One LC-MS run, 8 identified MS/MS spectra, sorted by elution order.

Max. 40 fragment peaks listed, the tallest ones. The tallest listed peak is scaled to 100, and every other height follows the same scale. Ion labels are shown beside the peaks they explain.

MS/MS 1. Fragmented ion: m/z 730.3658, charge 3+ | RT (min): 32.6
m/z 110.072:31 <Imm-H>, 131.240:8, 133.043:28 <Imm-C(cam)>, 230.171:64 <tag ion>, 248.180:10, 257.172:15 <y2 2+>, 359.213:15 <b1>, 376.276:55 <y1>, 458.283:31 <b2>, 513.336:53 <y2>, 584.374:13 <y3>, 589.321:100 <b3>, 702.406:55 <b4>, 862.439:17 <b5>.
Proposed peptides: {"(tmt)-EVMIC(cam)PDSSLEDAHK(tmt)": "99%"}
PTMs: a TMT 6/10/11-plex tag on the N-terminus, carbamidomethylation on C5 and a TMT 6/10/11-plex tag on K15
Residues the ladder does not order: P6-D12

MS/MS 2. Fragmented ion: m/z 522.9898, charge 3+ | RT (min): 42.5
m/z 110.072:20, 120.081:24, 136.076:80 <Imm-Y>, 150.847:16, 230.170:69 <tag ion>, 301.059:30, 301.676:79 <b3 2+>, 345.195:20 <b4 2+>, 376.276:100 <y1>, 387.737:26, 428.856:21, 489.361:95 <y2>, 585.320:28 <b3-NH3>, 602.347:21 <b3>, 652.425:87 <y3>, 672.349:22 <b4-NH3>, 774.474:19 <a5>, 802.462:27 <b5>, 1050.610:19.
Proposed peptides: {"(tmt)-RTDSLLYLK(tmt)": "99%"}
PTMs: a TMT 6/10/11-plex tag on the N-terminus and a TMT 6/10/11-plex tag on K9
Residues the ladder does not order: R1-D3

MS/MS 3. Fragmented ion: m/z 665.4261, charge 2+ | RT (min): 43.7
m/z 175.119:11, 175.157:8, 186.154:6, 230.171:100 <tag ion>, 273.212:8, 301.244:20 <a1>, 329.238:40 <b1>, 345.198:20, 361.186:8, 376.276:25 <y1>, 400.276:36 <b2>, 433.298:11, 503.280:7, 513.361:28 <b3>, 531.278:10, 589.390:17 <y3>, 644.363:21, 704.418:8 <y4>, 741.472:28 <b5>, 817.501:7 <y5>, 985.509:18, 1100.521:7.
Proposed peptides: {"(tmt)-VALIDVNK(tmt)": "99%"}
PTMs: a TMT 6/10/11-plex tag on the N-terminus and a TMT 6/10/11-plex tag on K8
Residues the ladder does not order: V6-N7

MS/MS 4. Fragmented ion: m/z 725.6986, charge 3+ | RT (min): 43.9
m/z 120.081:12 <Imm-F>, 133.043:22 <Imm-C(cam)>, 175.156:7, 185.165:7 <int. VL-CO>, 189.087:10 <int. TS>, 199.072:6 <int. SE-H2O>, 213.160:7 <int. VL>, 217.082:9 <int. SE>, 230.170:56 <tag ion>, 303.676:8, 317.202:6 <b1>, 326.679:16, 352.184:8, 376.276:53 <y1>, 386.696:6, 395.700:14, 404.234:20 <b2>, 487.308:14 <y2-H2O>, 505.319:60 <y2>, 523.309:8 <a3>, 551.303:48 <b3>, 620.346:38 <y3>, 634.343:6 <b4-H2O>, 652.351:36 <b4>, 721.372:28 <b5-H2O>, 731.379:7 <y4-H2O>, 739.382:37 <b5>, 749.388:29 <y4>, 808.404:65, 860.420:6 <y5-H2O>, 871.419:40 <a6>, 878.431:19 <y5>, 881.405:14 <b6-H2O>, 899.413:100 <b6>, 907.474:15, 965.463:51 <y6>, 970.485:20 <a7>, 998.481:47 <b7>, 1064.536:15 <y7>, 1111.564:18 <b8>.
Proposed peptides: {"(tmt)-SSFTSC(cam)VLVSEEDEK(tmt)": "99%"}
PTMs: a TMT 6/10/11-plex tag on the N-terminus, carbamidomethylation on C6 and a TMT 6/10/11-plex tag on K15
Residues the ladder does not order: none

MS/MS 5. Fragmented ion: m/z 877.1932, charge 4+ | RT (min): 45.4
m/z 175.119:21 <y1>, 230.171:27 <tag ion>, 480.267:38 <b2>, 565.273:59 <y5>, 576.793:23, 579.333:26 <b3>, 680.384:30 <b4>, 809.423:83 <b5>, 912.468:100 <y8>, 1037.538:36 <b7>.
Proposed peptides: {"(tmt)-SYVTEIDATPEPNK(tmt)PSQYDPHLGFGER": "90%"}
PTMs: a TMT 6/10/11-plex tag on the N-terminus and a TMT 6/10/11-plex tag on K14
Residues the ladder does not order: S1-Y2, I6-D7, A8-D19, P20-L22, G23-E26

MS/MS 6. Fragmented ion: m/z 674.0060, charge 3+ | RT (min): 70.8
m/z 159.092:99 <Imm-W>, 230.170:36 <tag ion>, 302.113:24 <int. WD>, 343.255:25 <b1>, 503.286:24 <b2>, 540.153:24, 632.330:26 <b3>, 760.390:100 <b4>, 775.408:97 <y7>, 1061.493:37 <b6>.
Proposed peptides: {"(tmt)-IC(cam)EQWDALGSLTQNR": "90%"}
PTMs: a TMT 6/10/11-plex tag on the N-terminus and carbamidomethylation on C2
Residues the ladder does not order: W5-D6, A7-L8, G9-R15

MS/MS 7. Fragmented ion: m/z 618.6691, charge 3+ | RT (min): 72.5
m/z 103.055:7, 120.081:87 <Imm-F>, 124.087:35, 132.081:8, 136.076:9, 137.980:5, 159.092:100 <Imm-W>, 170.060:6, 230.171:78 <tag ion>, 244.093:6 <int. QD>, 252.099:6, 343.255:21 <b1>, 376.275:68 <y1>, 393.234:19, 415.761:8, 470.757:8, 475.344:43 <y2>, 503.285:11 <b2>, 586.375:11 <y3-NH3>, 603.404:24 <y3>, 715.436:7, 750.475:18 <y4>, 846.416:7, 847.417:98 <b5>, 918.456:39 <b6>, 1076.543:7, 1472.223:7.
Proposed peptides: {"(tmt)-LC(cam)TQDAWFQVK(tmt)": "99%"}
PTMs: a TMT 6/10/11-plex tag on the N-terminus, carbamidomethylation on C2 and a TMT 6/10/11-plex tag on K11
Residues the ladder does not order: T3-D5

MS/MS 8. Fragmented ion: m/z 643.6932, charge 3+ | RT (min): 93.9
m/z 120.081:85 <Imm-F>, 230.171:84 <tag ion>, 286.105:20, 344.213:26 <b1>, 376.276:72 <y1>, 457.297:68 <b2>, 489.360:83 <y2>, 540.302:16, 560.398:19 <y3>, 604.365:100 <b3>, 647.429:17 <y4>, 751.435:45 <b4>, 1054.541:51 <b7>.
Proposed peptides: {"(tmt)-NLFFSTDIDSAIK(tmt)": "99%"}
PTMs: a TMT 6/10/11-plex tag on the N-terminus and a TMT 6/10/11-plex tag on K13
Residues the ladder does not order: S5-D7, I8-D9

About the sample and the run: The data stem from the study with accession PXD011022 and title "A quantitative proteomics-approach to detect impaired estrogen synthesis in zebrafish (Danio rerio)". Species: Danio rerio. Recorded for this sample: material: liver; time: 21 days exposure. Digestion enzyme: trypsin. These spectra were measured on Q Exactive.